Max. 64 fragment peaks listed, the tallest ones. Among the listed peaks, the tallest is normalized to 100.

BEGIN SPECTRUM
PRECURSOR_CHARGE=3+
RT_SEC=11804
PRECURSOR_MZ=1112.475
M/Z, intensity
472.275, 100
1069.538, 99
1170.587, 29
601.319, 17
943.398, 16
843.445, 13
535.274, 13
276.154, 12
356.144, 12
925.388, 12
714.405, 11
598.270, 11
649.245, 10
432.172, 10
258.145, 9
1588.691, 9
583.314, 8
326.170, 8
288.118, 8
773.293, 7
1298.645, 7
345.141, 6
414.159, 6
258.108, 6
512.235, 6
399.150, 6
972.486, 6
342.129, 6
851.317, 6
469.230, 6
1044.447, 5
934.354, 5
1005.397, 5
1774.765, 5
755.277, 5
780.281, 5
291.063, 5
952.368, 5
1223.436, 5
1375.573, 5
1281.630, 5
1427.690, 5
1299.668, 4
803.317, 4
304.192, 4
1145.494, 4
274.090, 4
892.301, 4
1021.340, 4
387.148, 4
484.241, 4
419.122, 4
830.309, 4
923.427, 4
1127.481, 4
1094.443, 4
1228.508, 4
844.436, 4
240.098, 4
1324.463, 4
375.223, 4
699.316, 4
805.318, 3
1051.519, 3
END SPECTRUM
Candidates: {"GSAESPDEGITTTEGEGEC[+58.0055]EQTPEELEPVEK": "very high"}
Formula: C135H211N33O63S
Monoisotopic mass: 3334.4042 Da
Share of listed intensity explained: 82%
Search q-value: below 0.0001
Observed mass: 3334.403 Da
Stretches of unproven order: G1-E4, P6-E8, T13-E14, G15-E16, G17-E18, E30-K31
What each peak is: 276.154 is y2; 375.223 is y3; 472.275 is y4; 601.319 is y5; 714.405 is y6; 843.445 is y7; 972.486 is y8; 1069.538 is y9; 535.274 is y9^2+; 1170.587 is y10; 1298.645 is y11; 1427.690 is y12; 1588.691 is y13; 1774.765 is y15; 345.141 is b4; 432.172 is b5; 773.293 is b8; 830.309 is b9; 943.398 is b10; 1044.447 is b11; 1145.494 is b12; 1375.573 is b14; 258.145 is y2-H2O; 1051.519 is y9-H2O; 414.159 is b5-H2O; 755.277 is b8-H2O; 925.388 is b10-H2O; 1127.481 is b12-H2O; 240.098 is internal EQ-H2O; 258.108 is internal EQ; 288.118 is internal SAE; 291.063 is internal EC[+58.0055]; 326.170 is internal EPV; 342.129 is internal PDE; 356.144 is internal PEE; 399.150 is internal PDEG; 419.122 is internal C[+58.0055]EQ; 469.230 is internal PEEL; 512.235 is internal PDEGI; 598.270 is internal PEELE

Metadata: Species listed for the study: Callithrix jacchus and Mus musculus. Experimental condition: health: normal; time: adult; extract: postsynaptic density fraction. Cleavage enzyme: trypsin. Acquisition details: instrument Q Exactive HF-X, fragmentation HCD.